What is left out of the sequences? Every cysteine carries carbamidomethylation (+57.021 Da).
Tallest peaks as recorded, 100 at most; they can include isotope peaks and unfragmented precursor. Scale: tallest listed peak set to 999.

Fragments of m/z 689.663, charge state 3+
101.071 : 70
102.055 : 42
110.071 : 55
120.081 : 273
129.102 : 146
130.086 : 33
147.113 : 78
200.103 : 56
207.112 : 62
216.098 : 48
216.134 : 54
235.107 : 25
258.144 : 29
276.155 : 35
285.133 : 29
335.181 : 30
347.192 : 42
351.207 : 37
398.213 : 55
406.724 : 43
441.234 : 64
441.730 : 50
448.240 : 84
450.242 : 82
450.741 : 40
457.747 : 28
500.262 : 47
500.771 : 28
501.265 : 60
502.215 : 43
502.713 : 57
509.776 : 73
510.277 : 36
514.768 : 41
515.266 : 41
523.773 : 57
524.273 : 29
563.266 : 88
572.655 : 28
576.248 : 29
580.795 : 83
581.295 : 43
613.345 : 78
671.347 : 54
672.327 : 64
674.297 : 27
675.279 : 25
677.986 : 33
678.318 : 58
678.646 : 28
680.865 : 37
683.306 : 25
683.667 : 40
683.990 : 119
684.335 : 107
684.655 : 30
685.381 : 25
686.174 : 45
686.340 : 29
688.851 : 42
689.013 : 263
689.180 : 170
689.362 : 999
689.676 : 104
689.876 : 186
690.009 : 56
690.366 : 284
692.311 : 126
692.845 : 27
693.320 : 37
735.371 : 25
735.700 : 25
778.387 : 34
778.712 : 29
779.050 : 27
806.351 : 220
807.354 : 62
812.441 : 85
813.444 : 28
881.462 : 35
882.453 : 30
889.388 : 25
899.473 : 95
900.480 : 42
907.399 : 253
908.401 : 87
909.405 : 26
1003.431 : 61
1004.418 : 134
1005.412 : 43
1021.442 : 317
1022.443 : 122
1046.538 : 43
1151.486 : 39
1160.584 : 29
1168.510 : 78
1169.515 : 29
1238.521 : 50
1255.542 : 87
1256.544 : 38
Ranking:
1. SKHFLAQSFNTNEDTAEK - very strong, 99%
Elemental formula: C89H135N25O32 | Termini: one end was not made by the enzyme
Identified fragments: 147.113 [y1]; 276.155 [y2]; 347.192 [y3]; 448.240 [y4]; 563.266 [y5]; 692.311 [y6]; 806.351 [y7]; 907.399 [y8]; 1021.442 [y9]; 1168.510 [y10]; 1255.542 [y11]; 216.134 [b2]; 500.262 [b4]; 613.345 [b5]; 812.441 [b7]; 406.724 [b7²⁺]; 899.473 [b8]; 450.242 [b8²⁺]; 1046.538 [b9]; 523.773 [b9²⁺]; 1160.584 [b10]; 580.795 [b10²⁺]; 129.102 [y1-H2O]; 130.086 [y1-NH3]; 258.144 [y2-H2O]; 674.297 [y6-H2O]; 675.279 [y6-NH3]; 889.388 [y8-H2O]; 1003.431 [y9-H2O]; 1004.418 [y9-NH3]; 502.215 [y9-H2O²⁺]; 502.713 [y9-NH3²⁺]; 1151.486 [y10-NH3]; 576.248 [y10-NH3²⁺]; 1238.521 [y11-NH3]; 335.181 [b3-H2O]; 398.213 [b7-NH3²⁺]; 881.462 [b8-H2O]; 882.453 [b8-NH3]; 441.234 [b8-H2O²⁺]; 441.730 [b8-NH3²⁺]; 514.768 [b9-H2O²⁺]; 515.266 [b9-NH3²⁺]; 683.667 [precursor-H2O³⁺]; 683.990 [precursor-NH3³⁺]; 200.103 [int. AQ]; 207.112 [int. SF-CO]; 216.098 [int. QS]; 235.107 [int. SF]; 285.133 [int. HF]; 101.071 [immonium Q]; 102.055 [immonium E]; 110.071 [immonium H]; 120.081 [immonium F]; 450.741 [b8²⁺ M+1]; 524.273 [b9²⁺ M+1]; 581.295 [b10²⁺ M+1]; 693.320 [y6 M+1]; 807.354 [y7 M+1]; 813.444 [b7 M+1]; 900.480 [b8 M+1]; 908.401 [y8 M+1]; 909.405 [y8 M+2]; 1022.443 [y9 M+1]; 1169.515 [y10 M+1]; 1256.544 [y11 M+1]

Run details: Sample conditions: material: tempeh; extract: SDS lysate, S-Trap tryptic peptides. The proteins underwent trypsin digestion. Data were collected with HCD fragmentation on Orbitrap Exploris 480.